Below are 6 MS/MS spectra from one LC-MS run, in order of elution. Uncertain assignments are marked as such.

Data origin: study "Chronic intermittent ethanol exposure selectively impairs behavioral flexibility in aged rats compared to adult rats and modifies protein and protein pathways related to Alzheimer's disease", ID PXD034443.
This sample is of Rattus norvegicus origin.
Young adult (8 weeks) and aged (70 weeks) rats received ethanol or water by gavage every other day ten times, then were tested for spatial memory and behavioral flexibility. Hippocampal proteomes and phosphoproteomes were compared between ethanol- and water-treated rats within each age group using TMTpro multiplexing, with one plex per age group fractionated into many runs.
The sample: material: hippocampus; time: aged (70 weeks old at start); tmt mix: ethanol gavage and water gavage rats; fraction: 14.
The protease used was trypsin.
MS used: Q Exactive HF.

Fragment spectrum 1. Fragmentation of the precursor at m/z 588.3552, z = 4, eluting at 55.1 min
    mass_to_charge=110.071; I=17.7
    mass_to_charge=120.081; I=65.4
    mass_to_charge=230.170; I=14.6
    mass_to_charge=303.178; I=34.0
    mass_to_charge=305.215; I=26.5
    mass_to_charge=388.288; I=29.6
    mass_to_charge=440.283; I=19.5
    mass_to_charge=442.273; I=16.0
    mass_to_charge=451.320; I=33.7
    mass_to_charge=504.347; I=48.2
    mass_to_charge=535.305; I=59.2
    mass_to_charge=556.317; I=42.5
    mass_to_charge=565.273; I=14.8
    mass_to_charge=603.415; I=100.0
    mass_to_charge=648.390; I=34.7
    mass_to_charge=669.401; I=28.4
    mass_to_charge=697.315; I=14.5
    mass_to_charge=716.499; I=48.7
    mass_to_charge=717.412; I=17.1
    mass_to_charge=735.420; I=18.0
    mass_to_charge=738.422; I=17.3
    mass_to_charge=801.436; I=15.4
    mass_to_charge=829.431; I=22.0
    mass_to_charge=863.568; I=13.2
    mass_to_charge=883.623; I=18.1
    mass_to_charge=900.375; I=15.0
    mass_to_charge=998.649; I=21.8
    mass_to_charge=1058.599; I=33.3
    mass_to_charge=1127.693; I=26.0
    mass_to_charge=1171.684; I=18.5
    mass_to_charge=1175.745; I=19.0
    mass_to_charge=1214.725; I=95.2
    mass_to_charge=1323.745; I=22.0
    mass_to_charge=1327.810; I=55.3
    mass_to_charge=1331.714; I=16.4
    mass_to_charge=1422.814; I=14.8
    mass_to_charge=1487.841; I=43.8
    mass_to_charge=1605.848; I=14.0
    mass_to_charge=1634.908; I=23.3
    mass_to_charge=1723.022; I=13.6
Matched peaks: b3 = 603.42, y5 = 1214.73, imm F = 120.08, y6 = 1327.81, b4 = 716.50, b2 = 504.35, y7 = 1487.84, y1 = 451.32, tag ion = 305.22, y4 = 1127.69, y8 = 1634.91, y3 = 998.65, y2 = 883.62, y7-H2O²⁺ = 735.42, b5 = 863.57
Sequence: [TMTpro]-KAVLFC[Carbamidomethyl]LSEDK[TMTpro]K[TMTpro]
Estimated confidence: 65%
Competing matches: K[TMTpro]AVLFC[Carbamidomethyl]LSEDK[TMTpro]K[TMTpro] (prob. 35%)

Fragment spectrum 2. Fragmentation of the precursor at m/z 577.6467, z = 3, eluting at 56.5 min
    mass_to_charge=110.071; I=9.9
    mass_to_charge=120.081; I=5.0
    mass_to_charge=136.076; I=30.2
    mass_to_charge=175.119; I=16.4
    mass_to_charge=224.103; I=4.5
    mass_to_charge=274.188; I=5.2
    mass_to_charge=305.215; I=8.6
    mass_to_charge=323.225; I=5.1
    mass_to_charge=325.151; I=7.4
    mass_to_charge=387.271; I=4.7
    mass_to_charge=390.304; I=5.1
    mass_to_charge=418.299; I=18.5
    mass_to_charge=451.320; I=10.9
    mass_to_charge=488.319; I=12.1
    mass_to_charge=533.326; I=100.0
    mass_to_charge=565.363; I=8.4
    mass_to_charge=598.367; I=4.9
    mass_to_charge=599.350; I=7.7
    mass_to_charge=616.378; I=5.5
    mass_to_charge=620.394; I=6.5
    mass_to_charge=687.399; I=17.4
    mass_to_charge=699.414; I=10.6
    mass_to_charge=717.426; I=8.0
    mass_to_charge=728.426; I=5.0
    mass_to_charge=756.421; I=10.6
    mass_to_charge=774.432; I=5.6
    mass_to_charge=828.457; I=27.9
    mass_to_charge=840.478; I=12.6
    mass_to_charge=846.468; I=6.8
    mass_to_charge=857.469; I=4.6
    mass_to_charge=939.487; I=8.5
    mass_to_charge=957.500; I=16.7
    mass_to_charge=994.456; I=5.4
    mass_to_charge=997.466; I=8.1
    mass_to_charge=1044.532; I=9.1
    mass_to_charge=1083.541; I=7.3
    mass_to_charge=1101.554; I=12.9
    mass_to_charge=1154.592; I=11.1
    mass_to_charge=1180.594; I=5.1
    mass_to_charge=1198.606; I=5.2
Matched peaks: b2 = 533.33, y7-H2O = 828.46, b1 = 418.30, b4 = 687.40, y8 = 957.50, y1 = 175.12, y10 = 1101.55, y4 = 488.32, y6-H2O = 699.41, b5-H2O = 756.42, y9 = 1044.53, tag ion = 305.22, y8-H2O = 939.49, y6 = 717.43, y5-NH3 = 599.35, y10-H2O = 1083.54, y7 = 846.47, b5 = 774.43, y5 = 616.38, y2 = 274.19, y11 = 1198.61, a1 = 390.30, y11-H2O = 1180.59, y5-H2O = 598.37, y3 = 387.27
Sequence: [TMTpro]-LDPGSE[Dehydrated]ETQTLVR
Estimated confidence: 60%
Competing matches: [TMTpro]-LDPGSEE[Dehydrated]TQTLVR (prob. 15%); [TMTpro]-LDPGSEET[Dehydrated]QTLVR (prob. 10%)

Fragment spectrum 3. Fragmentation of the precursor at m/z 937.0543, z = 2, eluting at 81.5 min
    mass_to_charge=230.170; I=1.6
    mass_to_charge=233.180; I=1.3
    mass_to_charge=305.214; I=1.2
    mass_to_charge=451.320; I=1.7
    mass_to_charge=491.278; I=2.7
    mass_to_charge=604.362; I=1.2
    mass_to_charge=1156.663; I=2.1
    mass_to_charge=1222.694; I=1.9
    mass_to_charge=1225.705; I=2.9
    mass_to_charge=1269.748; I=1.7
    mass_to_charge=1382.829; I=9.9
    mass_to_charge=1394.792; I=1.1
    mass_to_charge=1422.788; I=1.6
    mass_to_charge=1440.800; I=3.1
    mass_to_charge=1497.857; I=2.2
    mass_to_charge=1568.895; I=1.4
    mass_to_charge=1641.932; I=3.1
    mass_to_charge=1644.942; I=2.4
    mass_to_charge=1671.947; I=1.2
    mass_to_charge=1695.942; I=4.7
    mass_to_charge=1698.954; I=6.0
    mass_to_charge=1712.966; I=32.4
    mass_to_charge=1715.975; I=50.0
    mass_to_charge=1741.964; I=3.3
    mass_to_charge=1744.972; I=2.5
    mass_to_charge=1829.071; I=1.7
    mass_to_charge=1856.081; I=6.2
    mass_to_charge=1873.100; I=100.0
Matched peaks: -
Sequence: no peptide assigned

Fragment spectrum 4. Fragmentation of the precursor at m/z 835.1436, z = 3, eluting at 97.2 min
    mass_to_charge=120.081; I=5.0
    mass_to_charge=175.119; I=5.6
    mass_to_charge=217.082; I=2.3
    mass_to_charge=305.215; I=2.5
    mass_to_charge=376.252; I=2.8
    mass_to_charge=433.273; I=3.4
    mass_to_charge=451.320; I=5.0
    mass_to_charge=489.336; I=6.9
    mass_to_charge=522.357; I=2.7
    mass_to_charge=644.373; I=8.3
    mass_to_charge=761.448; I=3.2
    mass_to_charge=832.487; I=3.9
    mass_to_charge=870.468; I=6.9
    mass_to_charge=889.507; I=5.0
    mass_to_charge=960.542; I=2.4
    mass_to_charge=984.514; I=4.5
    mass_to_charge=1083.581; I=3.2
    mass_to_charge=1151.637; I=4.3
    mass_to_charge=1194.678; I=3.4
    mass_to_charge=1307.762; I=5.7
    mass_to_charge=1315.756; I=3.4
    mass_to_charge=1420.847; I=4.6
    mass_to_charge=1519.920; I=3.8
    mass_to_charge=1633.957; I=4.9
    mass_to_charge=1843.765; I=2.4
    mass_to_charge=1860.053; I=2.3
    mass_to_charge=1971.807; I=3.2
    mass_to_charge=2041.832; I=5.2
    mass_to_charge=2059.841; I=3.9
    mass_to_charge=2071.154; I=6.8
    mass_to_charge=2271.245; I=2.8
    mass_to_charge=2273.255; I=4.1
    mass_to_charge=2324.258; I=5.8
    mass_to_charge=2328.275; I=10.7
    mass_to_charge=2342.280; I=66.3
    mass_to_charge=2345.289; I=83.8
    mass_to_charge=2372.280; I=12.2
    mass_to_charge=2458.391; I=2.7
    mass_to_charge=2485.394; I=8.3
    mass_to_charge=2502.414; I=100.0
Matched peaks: -
Sequence: no peptide assigned

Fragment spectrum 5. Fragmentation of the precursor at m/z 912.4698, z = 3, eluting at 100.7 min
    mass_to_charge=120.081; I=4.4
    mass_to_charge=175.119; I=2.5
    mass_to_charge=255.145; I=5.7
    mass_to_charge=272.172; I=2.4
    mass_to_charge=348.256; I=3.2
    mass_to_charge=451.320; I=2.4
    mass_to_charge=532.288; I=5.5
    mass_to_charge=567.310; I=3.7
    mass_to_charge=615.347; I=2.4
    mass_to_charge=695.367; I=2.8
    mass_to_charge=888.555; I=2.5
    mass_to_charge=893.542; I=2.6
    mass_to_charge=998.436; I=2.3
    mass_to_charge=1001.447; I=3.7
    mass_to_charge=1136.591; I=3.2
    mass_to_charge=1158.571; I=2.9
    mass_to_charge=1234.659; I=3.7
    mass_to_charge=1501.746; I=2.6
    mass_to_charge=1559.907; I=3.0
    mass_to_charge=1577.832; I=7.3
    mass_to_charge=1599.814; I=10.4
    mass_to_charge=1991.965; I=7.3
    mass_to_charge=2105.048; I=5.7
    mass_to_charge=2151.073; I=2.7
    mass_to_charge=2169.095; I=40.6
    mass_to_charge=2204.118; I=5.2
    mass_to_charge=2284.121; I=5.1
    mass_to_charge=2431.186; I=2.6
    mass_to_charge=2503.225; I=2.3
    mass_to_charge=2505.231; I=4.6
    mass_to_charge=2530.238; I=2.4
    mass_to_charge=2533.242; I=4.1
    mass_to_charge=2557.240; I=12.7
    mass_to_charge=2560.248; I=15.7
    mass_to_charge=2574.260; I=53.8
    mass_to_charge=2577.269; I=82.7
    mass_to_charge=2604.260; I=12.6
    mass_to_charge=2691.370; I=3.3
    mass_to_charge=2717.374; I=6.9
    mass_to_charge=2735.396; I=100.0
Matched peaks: precursor = 2735.40, y19 = 2169.10, y13 = 1577.83, b15 = 1991.97, y2-NH3 = 255.15, b16 = 2105.05, y4 = 532.29, b17 = 2204.12, y20 = 2284.12, imm F = 120.08, b2 = 567.31, y10 = 1234.66, b8 = 1158.57, b4 = 695.37, y19-H2O = 2151.07, b11 = 1501.75, y1 = 175.12, y2 = 272.17
Sequence: [TMTpro]-FDGALNVDLTEFQTNLVPYPR + a sodium ion in place of a proton (+21.982 Da) (site open)
Estimated confidence: 90%

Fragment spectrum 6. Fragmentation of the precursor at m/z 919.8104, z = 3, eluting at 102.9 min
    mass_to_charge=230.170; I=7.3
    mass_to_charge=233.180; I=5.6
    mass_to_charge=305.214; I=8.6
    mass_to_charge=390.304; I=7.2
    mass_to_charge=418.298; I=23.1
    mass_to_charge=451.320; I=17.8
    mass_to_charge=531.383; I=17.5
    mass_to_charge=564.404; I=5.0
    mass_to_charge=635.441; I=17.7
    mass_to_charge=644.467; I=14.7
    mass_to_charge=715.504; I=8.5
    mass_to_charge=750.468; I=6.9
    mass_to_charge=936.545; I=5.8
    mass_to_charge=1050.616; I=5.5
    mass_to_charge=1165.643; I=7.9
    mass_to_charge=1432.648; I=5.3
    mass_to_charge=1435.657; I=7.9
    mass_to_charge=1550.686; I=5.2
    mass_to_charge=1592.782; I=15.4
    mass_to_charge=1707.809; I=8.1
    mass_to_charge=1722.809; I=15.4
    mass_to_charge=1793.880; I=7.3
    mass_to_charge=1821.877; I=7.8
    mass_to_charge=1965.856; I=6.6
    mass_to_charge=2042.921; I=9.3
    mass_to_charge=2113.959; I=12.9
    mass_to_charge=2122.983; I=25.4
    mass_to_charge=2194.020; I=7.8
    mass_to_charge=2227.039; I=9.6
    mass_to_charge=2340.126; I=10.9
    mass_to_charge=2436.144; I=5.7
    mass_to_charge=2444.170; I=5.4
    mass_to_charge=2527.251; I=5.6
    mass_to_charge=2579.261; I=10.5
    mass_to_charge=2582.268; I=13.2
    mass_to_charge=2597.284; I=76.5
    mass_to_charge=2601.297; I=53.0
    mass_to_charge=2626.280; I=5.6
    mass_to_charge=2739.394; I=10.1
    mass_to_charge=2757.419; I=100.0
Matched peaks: -
Sequence: unknown